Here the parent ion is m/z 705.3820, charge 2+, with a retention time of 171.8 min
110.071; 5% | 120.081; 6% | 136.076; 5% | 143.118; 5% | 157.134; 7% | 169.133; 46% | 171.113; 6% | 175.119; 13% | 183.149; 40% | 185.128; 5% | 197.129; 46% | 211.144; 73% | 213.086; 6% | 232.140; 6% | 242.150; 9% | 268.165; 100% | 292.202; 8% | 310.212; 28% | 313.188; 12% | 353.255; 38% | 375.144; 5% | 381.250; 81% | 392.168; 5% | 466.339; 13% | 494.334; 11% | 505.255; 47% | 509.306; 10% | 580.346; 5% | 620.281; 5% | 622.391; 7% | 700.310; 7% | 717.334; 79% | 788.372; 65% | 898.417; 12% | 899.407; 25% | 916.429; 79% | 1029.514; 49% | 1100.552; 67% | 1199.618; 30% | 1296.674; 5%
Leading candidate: LPVAIQAPDLC[Carbamidomethyl]GR
Confidence in the match: 99%
Lower-ranked matches: -
Modifications: carbamidomethylation on C11
Molecular formula: C61H104N18O18S
Monoisotopic mass: 1408.7497 Da
Precursor error: -0.2 ppm
Backbone bonds with an ion: 12 of 12
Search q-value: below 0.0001
Precursor neutral mass: 1408.749 Da
What each peak is: 143.118: VA-CO internal | 157.134: AI-CO internal | 169.133: PV-CO internal | 171.113: VA internal | 175.119: y1 | 183.149: a2 | 185.128: AI internal | 197.129: PV internal | 211.144: b2 | 213.086: PD internal | 232.140: y2 | 242.150: IQ internal | 268.165: PVA internal | 292.202: b3-H2O | 310.212: b3 | 313.188: AIQ internal | 353.255: a4 | 375.144: y3-NH3 | 381.250: b4 | 392.168: y3 | 466.339: a5 | 494.334: b5 | 505.255: y4 | 509.306: PVAIQ internal | 580.346: PVAIQA internal | 620.281: y5 | 622.391: b6 | 700.310: y6-NH3 | 717.334: y6 | 788.372: y7 | 898.417: y8-H2O | 899.407: y8-NH3 | 916.429: y8 | 1029.514: y9 | 1100.552: y10 | 1199.618: y11 | 1296.674: y12

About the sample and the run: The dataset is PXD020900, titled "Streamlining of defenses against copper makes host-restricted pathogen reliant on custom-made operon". This sample is of Bordetella bronchiseptica origin. Experimental condition: material: cells; medium: Stainer-Scholte medium. Digested with trypsin. Analysis was carried out on Q Exactive.